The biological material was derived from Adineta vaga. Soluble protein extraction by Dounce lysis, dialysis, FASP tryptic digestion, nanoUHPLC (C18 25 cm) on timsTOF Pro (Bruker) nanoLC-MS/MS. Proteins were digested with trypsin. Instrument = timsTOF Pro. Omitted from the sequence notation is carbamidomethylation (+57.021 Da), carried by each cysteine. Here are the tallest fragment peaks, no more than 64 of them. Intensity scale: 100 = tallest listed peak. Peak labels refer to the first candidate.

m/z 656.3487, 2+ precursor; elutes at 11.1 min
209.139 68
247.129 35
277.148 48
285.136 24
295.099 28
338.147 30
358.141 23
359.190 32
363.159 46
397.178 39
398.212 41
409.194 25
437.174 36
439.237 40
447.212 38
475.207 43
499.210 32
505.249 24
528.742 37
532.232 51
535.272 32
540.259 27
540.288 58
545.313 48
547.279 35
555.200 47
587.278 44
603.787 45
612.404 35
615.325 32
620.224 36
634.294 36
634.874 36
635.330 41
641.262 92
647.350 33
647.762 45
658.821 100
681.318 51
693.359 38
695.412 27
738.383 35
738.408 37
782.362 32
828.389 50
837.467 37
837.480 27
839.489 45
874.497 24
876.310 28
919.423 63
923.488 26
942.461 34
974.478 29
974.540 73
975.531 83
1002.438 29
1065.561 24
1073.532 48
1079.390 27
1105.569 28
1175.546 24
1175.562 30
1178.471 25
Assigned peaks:
439.237  y3
738.408  y6
837.480  y7
974.540  y8
338.147  b3
475.207  b4
447.212  a4
647.350  parent-H2O^2
Match: AHEHVTVVYTR, good
Chemical formula: C58H90N18O17
Monoisotopic mass: 1310.6731 Da
Bonds covered: 4 of 10
Observed mass: 1310.683 Da